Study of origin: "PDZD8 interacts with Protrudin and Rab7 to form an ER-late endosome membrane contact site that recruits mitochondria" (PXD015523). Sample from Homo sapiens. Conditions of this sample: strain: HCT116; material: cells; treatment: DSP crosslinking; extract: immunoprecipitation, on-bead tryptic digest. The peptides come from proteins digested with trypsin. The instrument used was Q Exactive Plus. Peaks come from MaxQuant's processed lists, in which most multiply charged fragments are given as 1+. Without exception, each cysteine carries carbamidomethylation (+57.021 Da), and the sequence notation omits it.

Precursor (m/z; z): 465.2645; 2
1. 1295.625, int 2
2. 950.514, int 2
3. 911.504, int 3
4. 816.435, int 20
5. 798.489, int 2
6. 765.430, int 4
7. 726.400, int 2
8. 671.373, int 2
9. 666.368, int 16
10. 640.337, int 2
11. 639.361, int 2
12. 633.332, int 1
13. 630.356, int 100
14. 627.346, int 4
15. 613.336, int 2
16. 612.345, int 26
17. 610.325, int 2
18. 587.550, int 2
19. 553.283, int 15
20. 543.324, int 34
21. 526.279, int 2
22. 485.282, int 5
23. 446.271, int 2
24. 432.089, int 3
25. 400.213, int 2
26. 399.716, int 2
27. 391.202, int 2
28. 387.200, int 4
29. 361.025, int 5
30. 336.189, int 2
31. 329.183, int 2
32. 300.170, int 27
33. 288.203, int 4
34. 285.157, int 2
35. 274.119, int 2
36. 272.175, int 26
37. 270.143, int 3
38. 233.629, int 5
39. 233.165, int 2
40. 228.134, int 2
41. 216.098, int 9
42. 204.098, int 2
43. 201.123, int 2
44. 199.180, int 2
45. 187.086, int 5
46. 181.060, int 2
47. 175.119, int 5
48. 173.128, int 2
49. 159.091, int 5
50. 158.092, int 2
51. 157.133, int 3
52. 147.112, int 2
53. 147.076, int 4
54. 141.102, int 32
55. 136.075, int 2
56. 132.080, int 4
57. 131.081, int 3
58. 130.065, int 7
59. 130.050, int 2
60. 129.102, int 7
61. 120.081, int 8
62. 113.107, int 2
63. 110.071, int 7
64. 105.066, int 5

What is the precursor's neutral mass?
928.514 Da. Working: subtract the proton mass 1.00728 from the m/z, then multiply by 2.

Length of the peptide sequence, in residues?
Residue count: 8.

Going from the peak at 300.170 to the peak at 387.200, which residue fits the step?
The spacing of 87.030 matches serine (S), whose residue mass is 87.032.

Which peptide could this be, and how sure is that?
IWSPTIGR - 0.98

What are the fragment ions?
630.356: y6; 543.324: y5; 300.170: b2; 612.345: y6-H2O; 272.175: a2; 816.435: y7; 175.119: y1; 159.091: immonium W; 387.200: b3; 274.119: int(WS); 446.271: y4; 399.716: y7-H2O^2; 158.092: y1-NH3

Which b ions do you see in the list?
b2 and b3.

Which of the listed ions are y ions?
y1, y4, y5, y6 and y7.